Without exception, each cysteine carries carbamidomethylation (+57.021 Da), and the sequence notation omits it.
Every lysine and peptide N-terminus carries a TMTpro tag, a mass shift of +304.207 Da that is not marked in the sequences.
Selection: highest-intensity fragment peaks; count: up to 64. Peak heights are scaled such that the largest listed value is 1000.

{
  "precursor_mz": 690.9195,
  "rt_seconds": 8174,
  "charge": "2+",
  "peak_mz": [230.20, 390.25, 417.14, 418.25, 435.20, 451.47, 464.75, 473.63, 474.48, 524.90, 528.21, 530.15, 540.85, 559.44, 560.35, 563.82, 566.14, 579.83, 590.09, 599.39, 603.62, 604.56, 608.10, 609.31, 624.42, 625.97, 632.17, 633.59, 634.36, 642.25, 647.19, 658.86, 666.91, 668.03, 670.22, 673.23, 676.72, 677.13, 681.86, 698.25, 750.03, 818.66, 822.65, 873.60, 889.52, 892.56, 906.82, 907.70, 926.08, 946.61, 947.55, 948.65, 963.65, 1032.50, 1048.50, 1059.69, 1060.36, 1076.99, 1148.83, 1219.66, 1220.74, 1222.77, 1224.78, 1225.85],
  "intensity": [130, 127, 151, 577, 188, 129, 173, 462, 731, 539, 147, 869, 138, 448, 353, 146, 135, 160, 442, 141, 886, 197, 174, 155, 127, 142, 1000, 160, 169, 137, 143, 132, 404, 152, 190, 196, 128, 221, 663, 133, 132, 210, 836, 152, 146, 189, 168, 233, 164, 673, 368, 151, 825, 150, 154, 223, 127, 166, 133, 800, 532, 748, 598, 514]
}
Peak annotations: 474.48 y3 +WLR; 892.56 y7; 963.65 y8 +A; 418.25 b1 +I; 907.70 b6; 889.52 b6-H2O; 390.25 a1; 681.86 prec-H2O++
Candidates, best first:
#1 IAAFISWLR (probable, 90%)
Bonds covered: 3 of 8 | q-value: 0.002 | Protein: Protein transport protein Sec24A (Sec24a, Q3U2P1) | Measured neutral mass: 1379.824 Da | Order taken from the database: A3-S6, W7-R9

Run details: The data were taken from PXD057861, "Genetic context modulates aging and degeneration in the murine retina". The sample comes from Mus musculus. Digestion of the proteins employed trypsin. Run on Orbitrap Eclipse, fragmented with CID. Fragment masses are of low resolution, good to about 0.5 m/z.